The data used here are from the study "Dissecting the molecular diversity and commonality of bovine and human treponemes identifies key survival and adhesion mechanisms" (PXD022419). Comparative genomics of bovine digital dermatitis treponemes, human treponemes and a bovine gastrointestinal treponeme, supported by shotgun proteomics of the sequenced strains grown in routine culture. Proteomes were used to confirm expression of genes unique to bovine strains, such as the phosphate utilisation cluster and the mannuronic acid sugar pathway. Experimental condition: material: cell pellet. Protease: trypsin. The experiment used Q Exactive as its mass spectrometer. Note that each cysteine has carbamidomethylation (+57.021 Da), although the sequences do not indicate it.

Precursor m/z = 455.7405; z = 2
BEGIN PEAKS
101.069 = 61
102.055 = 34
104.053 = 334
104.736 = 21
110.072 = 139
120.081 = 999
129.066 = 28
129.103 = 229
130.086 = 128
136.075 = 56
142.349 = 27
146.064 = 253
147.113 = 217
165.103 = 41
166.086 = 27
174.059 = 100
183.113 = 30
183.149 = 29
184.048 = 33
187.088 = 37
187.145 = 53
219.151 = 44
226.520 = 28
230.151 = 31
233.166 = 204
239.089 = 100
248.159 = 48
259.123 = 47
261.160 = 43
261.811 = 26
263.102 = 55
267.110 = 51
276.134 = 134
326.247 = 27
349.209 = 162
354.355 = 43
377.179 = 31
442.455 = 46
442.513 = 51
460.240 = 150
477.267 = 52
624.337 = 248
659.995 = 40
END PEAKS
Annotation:
* 104.053 = M immonium
* 120.081 = F immonium
* 129.103 = y1-18
* 130.086 = y1-17
* 146.064 = a1
* 147.113 = y1
* 174.059 = b1
* 230.151 = y2-18
* 233.166 = LF-28 internal
* 248.159 = y2
* 261.160 = LF internal
* 276.134 = FQ internal
* 349.209 = y3
* 460.240 = y4-17
* 477.267 = y4
* 624.337 = y5
Rank 1: (ac)-MLFQTTK 99%
Elemental formula: C41H67N9O12S
Intensity explained: 73%
Bond coverage: 6 of 6
Order not fixed by the main ion series: none